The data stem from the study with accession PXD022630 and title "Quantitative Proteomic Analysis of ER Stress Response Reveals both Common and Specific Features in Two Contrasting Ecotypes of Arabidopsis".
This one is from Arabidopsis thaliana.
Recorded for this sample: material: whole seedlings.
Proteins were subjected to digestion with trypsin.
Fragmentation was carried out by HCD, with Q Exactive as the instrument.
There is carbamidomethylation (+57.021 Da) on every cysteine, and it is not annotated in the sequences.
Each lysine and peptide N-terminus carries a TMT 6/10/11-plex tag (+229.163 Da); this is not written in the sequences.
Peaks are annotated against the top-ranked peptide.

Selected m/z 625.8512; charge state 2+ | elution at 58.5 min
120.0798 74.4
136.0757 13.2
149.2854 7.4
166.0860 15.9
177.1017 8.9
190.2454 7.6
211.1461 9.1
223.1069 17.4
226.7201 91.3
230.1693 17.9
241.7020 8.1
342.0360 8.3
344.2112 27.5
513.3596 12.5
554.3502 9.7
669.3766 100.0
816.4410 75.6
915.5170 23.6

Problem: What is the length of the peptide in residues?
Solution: It has 9 residues.

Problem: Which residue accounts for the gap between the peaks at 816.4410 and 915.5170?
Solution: It works out to 99.0760, which fits valine (V) (residue mass 99.0684).

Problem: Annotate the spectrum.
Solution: 166.0860 is y1 +F; 223.1069 is y2 +G; 344.2112 is b1 +N; 554.3502 is b3 +PI; 669.3766 is b4 +D; 816.4410 is b5 +F; 915.5170 is b6 +V; 211.1461 is internal PI; 120.0798 is imm F; 230.1693 is tag ion

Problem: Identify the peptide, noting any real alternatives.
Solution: NPIDFVLGF - high